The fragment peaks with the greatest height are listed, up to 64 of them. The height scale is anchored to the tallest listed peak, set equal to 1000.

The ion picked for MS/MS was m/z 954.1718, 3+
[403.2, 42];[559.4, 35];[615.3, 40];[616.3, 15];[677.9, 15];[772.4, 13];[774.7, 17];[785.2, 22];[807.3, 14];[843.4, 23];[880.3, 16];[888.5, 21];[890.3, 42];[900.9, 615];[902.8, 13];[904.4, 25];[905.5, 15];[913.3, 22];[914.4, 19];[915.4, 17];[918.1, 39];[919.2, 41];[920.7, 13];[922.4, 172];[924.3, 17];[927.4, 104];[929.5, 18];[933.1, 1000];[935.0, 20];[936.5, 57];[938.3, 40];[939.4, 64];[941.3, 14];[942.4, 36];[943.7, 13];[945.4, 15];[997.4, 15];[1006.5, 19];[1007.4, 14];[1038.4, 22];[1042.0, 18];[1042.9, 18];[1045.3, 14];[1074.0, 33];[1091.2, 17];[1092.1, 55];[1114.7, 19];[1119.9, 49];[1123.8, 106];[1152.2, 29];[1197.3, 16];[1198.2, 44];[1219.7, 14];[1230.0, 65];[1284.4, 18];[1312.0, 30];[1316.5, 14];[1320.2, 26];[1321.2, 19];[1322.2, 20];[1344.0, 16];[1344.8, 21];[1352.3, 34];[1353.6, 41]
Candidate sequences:
1) (+229.16)-TLDNVAIVEEEK(+229.16)M(+15.99)EAVPDVER - 0.99
Modified residues: a TMT 6/10/11-plex tag on the N-terminus, a TMT 6/10/11-plex tag on K12 and oxidation on M13; Precursor mass error: -0.2 ppm; Bonds covered: 6 of 20; From protein: (E3-independent) E2 ubiquitin-conjugating enzyme (UBE2O, Q9C0C9); Organism: Homo sapiens; Residues the ladder does not order: T1-D3, N4-A6, I7-K12, M13-A15, P17-D18, V19-R21
Ion assignments: {"y3": 403.2, "b3": 559.4, "y5": 615.3, "y5 13C": 616.3, "b6": 843.4, "b12^2": 900.9, "b15^2": 1074.0, "b16^2": 1123.8, "b18^2": 1230.0}

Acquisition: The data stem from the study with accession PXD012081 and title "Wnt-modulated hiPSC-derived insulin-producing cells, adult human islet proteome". Sample: Homo sapiens. Sample conditions: run type: fraction series; material: hiPSC-derived pancreatic endocrine cells and adult pancreatic islets (mixed in TMT pool); extract: basic pH reversed-phase peptide fraction. Peptides were generated by digestion with trypsin. Spectra were acquired by CID fragmentation; the instrument was Orbitrap Fusion. Fragment masses are of low resolution, good to about 0.5 m/z.